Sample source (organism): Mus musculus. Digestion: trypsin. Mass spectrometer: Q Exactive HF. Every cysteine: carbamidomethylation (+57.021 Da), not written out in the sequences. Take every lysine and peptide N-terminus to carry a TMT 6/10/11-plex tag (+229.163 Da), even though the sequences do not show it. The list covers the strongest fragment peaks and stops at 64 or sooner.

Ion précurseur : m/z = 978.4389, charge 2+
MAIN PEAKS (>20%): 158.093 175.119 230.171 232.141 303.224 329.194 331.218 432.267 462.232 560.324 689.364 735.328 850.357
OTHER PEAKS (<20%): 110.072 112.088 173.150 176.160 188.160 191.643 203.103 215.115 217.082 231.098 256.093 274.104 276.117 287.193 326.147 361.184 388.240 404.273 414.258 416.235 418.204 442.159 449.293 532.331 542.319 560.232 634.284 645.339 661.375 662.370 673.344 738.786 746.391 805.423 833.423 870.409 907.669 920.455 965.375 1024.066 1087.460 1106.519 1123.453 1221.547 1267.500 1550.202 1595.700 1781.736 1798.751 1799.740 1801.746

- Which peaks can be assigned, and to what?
  y1 +R (175.12) | y2 +G (232.14) | y3 +E (361.18) | y4 +T (462.23) | y6 +GD (634.28) | y7 +T (735.33) | y8 +D (850.36) | y9 +D (965.38) | y11 +SA (1123.45) | y13 +GS (1267.50) | b1 +T (331.22) | b2 +T (432.27) | b3 +Q (560.32) | b4 +E (689.36) | b5 +G (746.39) | b6 +S (833.42) | b7 +S (920.46) | b9 +AD (1106.52) | b10 +D (1221.55) | b14 (1595.70) | y1-NH3 (158.09) | y2-NH3 (215.12) | y5-NH3 (560.23) | b2-H2O (414.26) | b3-H2O (542.32) | a1 (303.22) | a2 (404.27) | a3 (532.33) | a4 (661.38) | a6 (805.42) | TE-CO internal (203.10) | DT internal (217.08) | TE internal (231.10) | EGS-H2O internal (256.09) | EGS internal (274.10) | immonium R-NH3 (112.09) | tag ion (230.17)

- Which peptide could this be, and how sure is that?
  1. TTQEGSSADDTGDTEGR, 0.99

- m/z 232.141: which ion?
  The peak at m/z 232.141 is y2: the last 2 residues (GR), charge 1+.

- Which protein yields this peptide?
  Transcriptional regulator ATRX (Atrx, Q61687), residues 849 to 865.

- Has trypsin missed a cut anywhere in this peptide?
  The peptide contains none.

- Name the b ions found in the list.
  b1, b2, b3, b4, b5, b6, b7, b9, b10 and b14.